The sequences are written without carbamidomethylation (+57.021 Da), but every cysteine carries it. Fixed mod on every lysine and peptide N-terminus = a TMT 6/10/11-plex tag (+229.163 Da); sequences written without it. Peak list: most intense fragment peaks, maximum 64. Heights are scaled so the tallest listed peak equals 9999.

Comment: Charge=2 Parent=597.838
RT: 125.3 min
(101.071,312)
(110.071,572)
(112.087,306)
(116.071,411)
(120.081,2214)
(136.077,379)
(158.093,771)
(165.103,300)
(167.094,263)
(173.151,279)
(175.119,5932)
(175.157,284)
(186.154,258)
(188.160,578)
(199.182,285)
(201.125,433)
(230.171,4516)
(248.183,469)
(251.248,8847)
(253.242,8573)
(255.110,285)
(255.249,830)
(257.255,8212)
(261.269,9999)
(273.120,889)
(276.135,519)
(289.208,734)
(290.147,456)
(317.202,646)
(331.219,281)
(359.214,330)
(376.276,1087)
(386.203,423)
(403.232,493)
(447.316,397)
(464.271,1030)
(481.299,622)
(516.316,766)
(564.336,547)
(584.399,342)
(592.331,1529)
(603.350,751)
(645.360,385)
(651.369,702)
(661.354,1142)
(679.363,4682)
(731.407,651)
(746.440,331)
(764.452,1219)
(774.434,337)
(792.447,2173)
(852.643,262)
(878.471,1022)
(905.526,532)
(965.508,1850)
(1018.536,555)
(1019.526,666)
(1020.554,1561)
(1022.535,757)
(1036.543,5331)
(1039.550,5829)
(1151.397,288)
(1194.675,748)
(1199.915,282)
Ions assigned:
101.071  Q immonium
112.087  R-NH3 immonium
120.081  F immonium
158.093  y1-NH3
175.119  y1
230.171  whole tag
273.120  y2-NH3
289.208  a1
290.147  y2
317.202  b1
386.203  y3-NH3
403.232  y3
464.271  b2
516.316  y4
564.336  a3
592.331  b3
603.350  y5
651.369  a4
661.354  b4-H2O
679.363  b4
731.407  y6
764.452  a5
774.434  b5-H2O
792.447  b5
878.471  y7
905.526  b6
1020.554  b7
1194.675  precursor
ID: SFQSLLDR - 0.99
PTMs: only the fixed ones | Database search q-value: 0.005 | Neutral mass: 1193.661 Da | Peptide ends: one end was not made by the enzyme | Stretches of unproven order: none

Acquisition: The biological source of the sample is Mytilus galloprovincialis. Experimental condition: run type: fraction series; material: gills; mixed conditions: control, solvent control (acetone) and TDCPP 10 µg/L at 7 and 28 days; extract: high pH reversed-phase peptide fraction; fraction: fraction 6. The peptides result from digestion with trypsin. Instrument used: LTQ Orbitrap Elite.